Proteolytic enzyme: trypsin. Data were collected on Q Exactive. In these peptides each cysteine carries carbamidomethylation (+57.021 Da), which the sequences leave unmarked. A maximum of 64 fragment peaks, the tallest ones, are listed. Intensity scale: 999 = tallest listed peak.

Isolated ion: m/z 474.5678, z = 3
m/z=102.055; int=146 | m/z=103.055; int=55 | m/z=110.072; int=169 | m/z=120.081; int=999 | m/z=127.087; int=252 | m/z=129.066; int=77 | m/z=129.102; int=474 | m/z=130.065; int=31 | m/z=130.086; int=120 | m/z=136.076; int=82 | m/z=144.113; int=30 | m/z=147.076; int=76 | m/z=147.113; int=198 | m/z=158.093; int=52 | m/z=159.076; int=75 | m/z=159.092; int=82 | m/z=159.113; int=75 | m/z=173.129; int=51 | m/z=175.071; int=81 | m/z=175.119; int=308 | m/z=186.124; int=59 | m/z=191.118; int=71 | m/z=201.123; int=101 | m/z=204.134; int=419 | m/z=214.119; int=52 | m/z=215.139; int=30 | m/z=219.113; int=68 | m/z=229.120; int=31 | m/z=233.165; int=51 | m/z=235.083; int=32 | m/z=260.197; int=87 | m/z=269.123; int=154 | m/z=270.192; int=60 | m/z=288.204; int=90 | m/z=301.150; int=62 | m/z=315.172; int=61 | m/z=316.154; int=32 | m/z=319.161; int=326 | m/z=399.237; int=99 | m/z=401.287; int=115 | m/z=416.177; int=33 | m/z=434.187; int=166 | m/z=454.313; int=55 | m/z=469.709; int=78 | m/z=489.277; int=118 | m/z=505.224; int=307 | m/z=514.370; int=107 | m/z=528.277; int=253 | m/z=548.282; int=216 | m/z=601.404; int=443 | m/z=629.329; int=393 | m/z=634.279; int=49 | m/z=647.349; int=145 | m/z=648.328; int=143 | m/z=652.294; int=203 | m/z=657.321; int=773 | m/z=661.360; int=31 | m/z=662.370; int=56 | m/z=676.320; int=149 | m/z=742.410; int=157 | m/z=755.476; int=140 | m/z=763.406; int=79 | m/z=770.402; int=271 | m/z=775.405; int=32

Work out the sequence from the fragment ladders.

Precursor neutral mass is 1420.682 Da (m/z 474.5678, charge state 3+).

The y ladder begins at 19.018 (water plus a proton) and is read from the C-terminus:
y1 147.113: +128.095 = K
y2 204.134: +57.021 = G
y3 319.161: +115.027 = D
y4 434.187: +115.026 = D
y5 505.224: +71.037 = A
y6 652.294: +147.070 = F
Delta (MH+ - last y): 769.39 = a gap that this step does not resolve

Stepping through the b ions from the N-terminus, beginning from a proton (1.007):
b2 270.192: +269.185 = a gap consistent with L/I + R
b3 399.237: +129.045 = E
b4 528.277: +129.040 = E
b5 657.321: +129.044 = E
b6 770.402: +113.081 = L/I

Reading, N- to C-terminus: [gap 269.185]EEELFADDGK (unresolved stretches are given as masses). Mass does not tell L from I, so L stands for either.

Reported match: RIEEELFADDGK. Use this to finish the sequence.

269.185 Da is RI, whose residues add up to 269.185.
Whole peptide: calculated 1420.683 Da, measured 1420.682.

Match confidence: confident, 99%
Explained peaks:
m/z 147.113: y1 +K
m/z 204.134: y2 +G
m/z 319.161: y3 +D
m/z 434.187: y4 +D
m/z 505.224: y5 +A
m/z 652.294: y6 +F
m/z 270.192: b2 +RI
m/z 399.237: b3 +E
m/z 528.277: b4 +E
m/z 657.321: b5 +E
m/z 770.402: b6 +L
m/z 129.102: y1-H2O
m/z 130.086: y1-NH3
m/z 186.124: y2-H2O
m/z 301.150: y3-H2O
m/z 416.177: y4-H2O
m/z 634.279: y6-H2O
m/z 127.087: b2-NH3++
m/z 191.118: b3-H2O++
m/z 629.329: a5
m/z 742.410: a6
m/z 219.113: int(FA)
m/z 102.055: E immonium
m/z 120.081: F immonium